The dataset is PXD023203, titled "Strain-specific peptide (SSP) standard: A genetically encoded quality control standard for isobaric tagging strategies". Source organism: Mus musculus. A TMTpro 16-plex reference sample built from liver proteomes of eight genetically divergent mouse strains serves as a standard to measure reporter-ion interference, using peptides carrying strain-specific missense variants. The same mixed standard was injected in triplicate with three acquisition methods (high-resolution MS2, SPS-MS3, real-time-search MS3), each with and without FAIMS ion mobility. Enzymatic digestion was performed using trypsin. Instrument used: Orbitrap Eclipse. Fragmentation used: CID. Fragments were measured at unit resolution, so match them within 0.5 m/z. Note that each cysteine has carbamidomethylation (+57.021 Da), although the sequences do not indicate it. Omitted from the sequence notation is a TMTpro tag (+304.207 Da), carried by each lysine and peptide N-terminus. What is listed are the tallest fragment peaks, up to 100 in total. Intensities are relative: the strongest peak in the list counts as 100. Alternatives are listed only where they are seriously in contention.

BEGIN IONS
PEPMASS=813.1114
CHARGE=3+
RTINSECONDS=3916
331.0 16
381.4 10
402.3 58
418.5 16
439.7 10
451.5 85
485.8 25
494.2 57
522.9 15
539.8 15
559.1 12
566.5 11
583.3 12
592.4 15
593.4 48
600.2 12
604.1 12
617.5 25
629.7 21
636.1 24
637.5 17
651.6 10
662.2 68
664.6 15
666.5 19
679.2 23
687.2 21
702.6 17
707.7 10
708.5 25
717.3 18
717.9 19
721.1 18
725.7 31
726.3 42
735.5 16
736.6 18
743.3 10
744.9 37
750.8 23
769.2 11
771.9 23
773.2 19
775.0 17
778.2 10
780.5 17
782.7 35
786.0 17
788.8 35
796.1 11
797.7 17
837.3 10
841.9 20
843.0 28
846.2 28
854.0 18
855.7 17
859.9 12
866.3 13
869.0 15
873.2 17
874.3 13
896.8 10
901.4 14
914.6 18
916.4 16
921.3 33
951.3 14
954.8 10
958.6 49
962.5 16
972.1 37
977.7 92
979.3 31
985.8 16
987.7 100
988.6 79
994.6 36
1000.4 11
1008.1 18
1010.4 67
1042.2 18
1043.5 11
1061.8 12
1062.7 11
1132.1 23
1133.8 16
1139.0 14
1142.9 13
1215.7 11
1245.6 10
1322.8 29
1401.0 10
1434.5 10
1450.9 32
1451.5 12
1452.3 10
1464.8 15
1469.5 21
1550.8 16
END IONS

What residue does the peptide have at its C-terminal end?
Lysine (K)

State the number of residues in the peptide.
19 residues.

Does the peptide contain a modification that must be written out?
None to report.

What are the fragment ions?
| m/z | ion |
|---|---|
| 451.5 | y1 +K |
| 593.4 | y3 +AA |
| 987.7 | y7 |
| 736.6 | y12^2 |
| 1010.4 | y18^2 |
| 418.5 | b1 +L |
| 592.4 | b3 +SS |
| 1322.8 | b11 |
| 662.2 | b11^2 |
| 1450.9 | b12 +Q |
| 726.3 | b12^2 |
| 958.6 | b17^2 |
| 988.6 | y7+i |

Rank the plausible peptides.
LSSSADTNGNAQPSPLAAK
Confidence: 99%

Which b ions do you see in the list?
b1, b3, b11, b12 and b17.

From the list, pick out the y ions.
y1, y3, y7, y12 and y18.

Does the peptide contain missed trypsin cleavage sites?
No site was missed.